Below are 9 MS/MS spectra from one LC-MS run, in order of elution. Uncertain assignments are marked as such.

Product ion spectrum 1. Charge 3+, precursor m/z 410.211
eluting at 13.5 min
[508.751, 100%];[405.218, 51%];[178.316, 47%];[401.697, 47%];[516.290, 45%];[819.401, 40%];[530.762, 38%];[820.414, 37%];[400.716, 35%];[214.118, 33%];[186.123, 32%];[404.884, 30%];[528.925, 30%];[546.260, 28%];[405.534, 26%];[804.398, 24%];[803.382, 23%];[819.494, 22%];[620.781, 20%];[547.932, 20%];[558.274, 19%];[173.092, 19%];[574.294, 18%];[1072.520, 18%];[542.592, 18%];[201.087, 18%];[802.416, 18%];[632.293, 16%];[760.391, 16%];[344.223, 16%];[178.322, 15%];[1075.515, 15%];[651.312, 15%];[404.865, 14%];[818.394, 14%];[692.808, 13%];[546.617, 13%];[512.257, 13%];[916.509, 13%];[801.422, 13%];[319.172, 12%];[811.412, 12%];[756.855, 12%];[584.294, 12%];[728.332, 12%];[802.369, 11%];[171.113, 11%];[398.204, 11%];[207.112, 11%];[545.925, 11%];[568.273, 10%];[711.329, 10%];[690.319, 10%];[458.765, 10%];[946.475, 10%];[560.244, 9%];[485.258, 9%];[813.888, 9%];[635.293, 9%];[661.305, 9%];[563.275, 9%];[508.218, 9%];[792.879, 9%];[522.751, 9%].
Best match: unassigned

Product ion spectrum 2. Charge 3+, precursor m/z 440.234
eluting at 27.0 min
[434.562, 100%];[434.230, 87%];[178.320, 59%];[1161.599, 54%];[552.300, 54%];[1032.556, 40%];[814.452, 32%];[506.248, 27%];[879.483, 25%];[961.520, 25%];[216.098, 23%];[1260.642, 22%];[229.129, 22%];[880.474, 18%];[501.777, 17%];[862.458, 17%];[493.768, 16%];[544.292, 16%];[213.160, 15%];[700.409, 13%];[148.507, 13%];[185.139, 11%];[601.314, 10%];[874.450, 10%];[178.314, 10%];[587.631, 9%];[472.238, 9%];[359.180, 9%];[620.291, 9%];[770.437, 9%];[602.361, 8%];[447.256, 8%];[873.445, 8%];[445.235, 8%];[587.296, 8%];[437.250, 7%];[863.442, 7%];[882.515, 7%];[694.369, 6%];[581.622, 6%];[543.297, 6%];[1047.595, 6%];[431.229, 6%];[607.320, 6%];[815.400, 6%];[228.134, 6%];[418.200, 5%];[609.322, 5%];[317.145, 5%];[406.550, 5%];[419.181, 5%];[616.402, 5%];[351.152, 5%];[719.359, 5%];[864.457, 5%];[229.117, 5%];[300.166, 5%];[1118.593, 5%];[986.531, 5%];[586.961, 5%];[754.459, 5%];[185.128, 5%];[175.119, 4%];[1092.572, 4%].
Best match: none found

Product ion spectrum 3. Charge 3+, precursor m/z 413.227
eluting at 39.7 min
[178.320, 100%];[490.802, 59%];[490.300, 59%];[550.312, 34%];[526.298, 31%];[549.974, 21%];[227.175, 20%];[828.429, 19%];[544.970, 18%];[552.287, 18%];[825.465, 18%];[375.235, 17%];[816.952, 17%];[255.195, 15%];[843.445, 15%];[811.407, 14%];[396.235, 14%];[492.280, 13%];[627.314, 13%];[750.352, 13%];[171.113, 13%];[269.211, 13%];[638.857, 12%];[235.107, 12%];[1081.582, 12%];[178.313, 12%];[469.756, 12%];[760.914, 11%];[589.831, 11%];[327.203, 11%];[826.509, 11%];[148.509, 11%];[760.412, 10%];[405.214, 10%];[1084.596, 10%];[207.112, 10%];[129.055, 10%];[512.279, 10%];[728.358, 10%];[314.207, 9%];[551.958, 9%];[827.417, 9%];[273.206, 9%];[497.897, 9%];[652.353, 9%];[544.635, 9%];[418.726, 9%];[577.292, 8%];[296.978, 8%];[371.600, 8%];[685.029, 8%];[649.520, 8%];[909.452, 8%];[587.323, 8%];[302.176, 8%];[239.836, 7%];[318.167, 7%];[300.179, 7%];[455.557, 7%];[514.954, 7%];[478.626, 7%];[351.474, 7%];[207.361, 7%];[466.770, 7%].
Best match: unidentified

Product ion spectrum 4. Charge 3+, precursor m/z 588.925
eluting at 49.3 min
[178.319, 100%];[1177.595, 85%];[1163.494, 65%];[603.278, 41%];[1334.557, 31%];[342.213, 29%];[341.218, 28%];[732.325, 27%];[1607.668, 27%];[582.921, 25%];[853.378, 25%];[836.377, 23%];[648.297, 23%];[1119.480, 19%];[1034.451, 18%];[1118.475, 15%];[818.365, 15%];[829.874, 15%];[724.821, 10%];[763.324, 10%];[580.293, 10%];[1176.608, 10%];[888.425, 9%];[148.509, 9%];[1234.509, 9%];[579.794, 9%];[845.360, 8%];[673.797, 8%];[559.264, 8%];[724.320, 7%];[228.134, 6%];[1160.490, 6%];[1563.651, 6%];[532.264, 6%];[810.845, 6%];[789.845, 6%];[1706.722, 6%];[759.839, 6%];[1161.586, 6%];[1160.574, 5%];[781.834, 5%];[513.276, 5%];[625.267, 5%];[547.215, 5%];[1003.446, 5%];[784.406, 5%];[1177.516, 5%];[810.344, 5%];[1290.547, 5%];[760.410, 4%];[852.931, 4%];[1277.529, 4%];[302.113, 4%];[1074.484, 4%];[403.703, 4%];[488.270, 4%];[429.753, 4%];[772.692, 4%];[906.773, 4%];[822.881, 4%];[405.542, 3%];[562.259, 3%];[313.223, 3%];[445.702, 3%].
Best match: WDTLDDDRENGC(cam)IR
Assignment confidence: near certain, 99%
Annotated peaks:
302.113 → b2
532.264 → c4-1
582.921 → parent-18(3+)
603.278 → z5
625.267 → y10(2+)
648.297 → c5
673.797 → z11(2+)
724.320 → z12(2+)
724.821 → z12(2+) iso1
732.325 → z6
763.324 → c6
781.834 → z13(2+)
789.845 → y13(2+)
888.425 → z7
1003.446 → z8
1034.451 → c8
1118.475 → z9
1119.480 → z9+1
1163.494 → c9
1234.509 → z10+1
1277.529 → c10
1334.557 → c11
1607.668 → c13

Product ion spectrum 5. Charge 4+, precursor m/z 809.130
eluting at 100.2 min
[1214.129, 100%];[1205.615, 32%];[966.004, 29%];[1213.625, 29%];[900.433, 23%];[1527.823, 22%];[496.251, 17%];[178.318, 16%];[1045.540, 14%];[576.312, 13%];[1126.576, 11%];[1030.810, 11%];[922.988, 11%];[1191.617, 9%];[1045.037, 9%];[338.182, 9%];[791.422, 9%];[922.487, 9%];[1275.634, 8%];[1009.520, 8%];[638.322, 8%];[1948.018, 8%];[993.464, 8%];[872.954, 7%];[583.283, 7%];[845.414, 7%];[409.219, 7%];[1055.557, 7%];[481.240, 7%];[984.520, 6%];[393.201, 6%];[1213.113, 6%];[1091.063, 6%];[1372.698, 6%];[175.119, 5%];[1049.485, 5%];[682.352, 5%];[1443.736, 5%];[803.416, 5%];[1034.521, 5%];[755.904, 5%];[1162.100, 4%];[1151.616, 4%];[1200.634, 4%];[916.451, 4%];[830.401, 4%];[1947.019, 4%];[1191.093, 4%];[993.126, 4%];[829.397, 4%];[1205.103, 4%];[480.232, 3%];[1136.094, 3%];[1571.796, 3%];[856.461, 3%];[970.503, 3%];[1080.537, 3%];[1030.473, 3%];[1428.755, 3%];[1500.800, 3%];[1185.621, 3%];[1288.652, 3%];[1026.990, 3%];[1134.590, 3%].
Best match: no peptide assigned
A peptide near this m/z would explain some peaks: SAALENRPQALPYVAYVSSAYR, charge 3, m/z 809.42; its peaks: y1 175.119, y2 338.182, y3 409.219, y4 496.251, y5 583.283, y6 682.352, y7 845.414, y8 916.451, b11 1151.616, y11 1275.634

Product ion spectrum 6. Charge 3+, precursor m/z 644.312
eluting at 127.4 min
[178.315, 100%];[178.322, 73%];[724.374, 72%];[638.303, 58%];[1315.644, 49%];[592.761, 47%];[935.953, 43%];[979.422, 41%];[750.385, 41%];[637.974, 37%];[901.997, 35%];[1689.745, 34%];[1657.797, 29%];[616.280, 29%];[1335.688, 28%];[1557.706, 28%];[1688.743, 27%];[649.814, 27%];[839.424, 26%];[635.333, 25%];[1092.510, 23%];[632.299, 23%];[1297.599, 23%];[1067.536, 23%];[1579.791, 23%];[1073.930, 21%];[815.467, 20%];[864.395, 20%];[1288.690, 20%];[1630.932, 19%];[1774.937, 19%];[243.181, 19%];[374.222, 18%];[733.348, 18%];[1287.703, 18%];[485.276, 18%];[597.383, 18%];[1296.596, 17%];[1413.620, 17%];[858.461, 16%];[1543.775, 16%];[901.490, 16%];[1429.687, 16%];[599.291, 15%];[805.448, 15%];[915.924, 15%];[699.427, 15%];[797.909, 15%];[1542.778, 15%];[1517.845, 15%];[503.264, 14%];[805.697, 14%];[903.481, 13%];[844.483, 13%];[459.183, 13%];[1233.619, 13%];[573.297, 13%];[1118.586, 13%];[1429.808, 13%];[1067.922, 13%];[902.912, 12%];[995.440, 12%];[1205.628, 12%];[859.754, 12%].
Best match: none found

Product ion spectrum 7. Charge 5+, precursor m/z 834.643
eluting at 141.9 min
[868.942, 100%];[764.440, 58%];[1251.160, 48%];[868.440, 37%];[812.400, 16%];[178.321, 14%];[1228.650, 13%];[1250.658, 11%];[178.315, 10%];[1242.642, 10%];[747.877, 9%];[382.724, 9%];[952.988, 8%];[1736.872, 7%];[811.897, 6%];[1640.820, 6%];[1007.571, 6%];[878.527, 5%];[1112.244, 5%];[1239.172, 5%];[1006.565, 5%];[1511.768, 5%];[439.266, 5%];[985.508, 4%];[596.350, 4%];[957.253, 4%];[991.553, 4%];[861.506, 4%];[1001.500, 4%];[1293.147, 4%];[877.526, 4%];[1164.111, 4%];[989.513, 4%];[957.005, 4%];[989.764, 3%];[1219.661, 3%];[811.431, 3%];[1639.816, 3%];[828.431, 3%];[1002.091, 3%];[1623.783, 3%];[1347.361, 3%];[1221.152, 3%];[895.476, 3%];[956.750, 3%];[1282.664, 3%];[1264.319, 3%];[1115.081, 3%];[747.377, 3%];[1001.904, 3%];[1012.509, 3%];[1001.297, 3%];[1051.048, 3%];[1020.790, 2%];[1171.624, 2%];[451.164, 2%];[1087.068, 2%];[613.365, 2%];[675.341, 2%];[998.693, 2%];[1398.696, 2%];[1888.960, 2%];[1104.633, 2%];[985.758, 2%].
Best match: none found

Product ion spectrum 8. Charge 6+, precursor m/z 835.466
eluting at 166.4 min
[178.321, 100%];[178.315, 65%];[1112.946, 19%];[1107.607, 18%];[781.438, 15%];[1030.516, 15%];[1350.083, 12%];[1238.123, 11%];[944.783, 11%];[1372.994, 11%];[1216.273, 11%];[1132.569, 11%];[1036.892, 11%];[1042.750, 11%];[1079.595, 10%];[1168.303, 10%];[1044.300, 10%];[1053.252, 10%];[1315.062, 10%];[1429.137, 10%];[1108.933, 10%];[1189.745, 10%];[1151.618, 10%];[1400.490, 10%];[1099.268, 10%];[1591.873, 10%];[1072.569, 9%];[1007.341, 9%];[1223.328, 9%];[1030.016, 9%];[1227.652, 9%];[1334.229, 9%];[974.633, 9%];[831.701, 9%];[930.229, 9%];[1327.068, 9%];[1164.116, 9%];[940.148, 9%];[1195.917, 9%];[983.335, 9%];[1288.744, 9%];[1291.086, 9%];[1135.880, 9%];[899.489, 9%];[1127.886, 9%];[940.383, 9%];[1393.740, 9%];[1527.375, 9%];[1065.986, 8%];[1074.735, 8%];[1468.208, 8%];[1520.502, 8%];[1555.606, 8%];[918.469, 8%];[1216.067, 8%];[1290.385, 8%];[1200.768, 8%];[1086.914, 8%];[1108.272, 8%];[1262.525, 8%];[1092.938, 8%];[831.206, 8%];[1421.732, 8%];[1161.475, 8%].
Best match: unassigned

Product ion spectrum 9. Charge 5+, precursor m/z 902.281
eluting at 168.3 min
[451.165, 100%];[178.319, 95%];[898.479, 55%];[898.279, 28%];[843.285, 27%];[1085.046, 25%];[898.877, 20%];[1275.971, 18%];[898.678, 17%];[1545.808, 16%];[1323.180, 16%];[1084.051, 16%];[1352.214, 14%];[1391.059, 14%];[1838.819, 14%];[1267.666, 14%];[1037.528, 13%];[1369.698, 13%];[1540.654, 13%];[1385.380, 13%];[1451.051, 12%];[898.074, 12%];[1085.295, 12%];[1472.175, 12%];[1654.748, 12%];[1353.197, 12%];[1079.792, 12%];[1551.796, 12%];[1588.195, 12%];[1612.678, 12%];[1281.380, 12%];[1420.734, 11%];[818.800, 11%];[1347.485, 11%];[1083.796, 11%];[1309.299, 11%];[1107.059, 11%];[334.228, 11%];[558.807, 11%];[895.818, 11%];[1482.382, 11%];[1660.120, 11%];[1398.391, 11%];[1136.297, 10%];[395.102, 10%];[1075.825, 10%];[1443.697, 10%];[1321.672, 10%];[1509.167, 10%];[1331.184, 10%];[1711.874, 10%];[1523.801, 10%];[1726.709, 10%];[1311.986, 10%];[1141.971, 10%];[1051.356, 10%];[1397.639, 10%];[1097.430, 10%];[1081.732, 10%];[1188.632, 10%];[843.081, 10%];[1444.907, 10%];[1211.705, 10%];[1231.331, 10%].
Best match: unassigned

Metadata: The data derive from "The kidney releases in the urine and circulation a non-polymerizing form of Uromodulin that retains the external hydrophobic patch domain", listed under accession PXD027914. The sample: organism: Homo sapiens; method: Orbitrap Fusion Lumos, trypsin digest, EThcD. The proteins underwent trypsin digestion. Fragmentation: EThcD.